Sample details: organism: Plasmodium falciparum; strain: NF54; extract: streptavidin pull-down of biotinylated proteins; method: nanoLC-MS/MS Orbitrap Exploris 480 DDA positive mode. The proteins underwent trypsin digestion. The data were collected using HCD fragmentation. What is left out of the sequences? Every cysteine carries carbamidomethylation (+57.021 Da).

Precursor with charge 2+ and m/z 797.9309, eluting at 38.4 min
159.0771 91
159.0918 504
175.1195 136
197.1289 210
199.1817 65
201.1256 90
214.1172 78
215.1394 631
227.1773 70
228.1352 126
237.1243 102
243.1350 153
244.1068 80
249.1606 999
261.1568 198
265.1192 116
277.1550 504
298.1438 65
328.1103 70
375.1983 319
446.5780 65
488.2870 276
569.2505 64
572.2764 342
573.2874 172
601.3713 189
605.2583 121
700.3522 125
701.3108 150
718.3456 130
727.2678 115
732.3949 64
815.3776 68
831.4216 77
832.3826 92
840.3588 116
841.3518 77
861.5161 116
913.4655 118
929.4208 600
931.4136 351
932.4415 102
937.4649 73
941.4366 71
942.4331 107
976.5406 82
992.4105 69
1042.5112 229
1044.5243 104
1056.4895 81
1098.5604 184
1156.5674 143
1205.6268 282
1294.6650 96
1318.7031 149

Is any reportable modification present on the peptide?
No.

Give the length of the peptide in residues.
Number of residues: 13.

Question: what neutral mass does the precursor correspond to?
From (m/z − 1.00728) × 2 we get 1593.847 Da.

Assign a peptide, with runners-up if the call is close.
- LYINDDFLLINNK: 0.99

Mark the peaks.
  261.1568 y2
  375.1983 y3
  488.2870 y4
  601.3713 y5
  861.5161 y7
  976.5406 y8
  1205.6268 y10
  1318.7031 y11
  277.1550 b2
  249.1606 a2

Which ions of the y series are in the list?
y2, y3, y4, y5, y7, y8, y10 and y11.

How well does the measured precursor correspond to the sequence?
Calc. m/z 797.9274, error +4.4 ppm.

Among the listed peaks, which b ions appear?
b2.

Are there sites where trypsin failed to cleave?
No site was missed.